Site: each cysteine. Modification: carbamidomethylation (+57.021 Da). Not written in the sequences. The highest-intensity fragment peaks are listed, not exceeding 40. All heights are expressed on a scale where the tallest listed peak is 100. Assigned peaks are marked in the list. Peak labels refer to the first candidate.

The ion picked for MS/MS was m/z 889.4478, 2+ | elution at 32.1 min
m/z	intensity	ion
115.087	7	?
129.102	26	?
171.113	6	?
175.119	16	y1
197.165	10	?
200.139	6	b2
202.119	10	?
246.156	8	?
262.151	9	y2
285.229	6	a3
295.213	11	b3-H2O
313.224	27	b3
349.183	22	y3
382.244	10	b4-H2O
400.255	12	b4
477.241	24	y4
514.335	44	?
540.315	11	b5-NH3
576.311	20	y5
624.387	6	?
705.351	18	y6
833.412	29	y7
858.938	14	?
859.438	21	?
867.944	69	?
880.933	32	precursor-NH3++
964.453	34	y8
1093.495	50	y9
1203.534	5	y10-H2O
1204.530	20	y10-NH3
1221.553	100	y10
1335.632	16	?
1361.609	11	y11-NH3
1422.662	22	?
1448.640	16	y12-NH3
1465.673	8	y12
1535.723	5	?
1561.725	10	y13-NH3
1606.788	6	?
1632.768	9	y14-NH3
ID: KALSR[Deamidated]QEMQEVQSSR
Est. probability: 0.99
Modifications: citrullination on R5; Elemental formula: C71H124N24O27S; Calculated monoisotopic mass: 1776.8788 Da; Error: +1.2 ppm; Intensity explained: 65%; Bonds covered: 13 of 14; Protein: Heterogeneous nuclear ribonucleoproteins A2/B1 (HNRNPA2B1, P22626); Position in protein: 186-200; Measured neutral mass: 1776.881 Da

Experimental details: organism=Homo sapiens. Recorded for this sample: clinical group: histologically normal; time: adult; material: retina; extract: basic reversed-phase peptide fractionation; method: basic reversed-phase fractionation, LTQ Orbitrap Elite; fraction: 17. Enzyme used for proteolysis: trypsin. The data were collected using HCD fragmentation.